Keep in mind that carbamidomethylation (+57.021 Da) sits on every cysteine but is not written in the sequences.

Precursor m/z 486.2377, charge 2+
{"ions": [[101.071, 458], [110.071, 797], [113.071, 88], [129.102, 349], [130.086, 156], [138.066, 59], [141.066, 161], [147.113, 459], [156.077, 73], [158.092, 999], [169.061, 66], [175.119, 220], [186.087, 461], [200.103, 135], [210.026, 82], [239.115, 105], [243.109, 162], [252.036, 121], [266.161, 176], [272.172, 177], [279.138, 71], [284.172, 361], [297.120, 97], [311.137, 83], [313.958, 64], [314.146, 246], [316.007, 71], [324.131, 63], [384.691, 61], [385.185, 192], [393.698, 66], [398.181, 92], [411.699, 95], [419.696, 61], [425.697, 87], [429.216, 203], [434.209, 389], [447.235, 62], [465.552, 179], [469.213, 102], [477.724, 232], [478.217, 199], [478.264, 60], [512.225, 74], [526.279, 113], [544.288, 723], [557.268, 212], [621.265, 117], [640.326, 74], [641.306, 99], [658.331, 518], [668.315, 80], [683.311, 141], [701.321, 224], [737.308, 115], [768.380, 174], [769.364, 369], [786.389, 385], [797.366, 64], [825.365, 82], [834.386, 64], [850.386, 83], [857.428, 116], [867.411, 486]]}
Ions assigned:
- 147.113: y1 +K
- 284.172: y2 +H
- 447.235: y3 +Y
- 544.288: y4 +P
- 658.331: y5 +N
- 786.389: y6 +Q
- 393.698: y6(2+)
- 857.428: y7 +A
- 429.216: y7(2+)
- 186.087: b2 +NA
- 314.146: b3 +Q
- 825.365: b7
- 129.102: y1-H2O
- 130.086: y1-NH3
- 266.161: y2-H2O
- 526.279: y4-H2O
- 641.306: y5-NH3
- 769.364: y6-NH3
- 385.185: y6-NH3(2+)
- 169.061: b2-NH3
- 297.120: b3-NH3
- 158.092: a2
- 797.366: a7
- 477.724: precursor-NH3(2+)
- 200.103: internal-AQ
- 243.109: internal-QN
- 398.181: internal-PYH
- 512.225: internal-NPYH
- 101.071: immonium Q
- 110.071: immonium H
Likeliest peptide: NAQNPYHK (firm)
Elemental formula: C42H62N14O13
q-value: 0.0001
Order taken from the database: none

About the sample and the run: Cleaved with trypsin. MS instrument: Orbitrap Exploris 480 | fragmentation: HCD.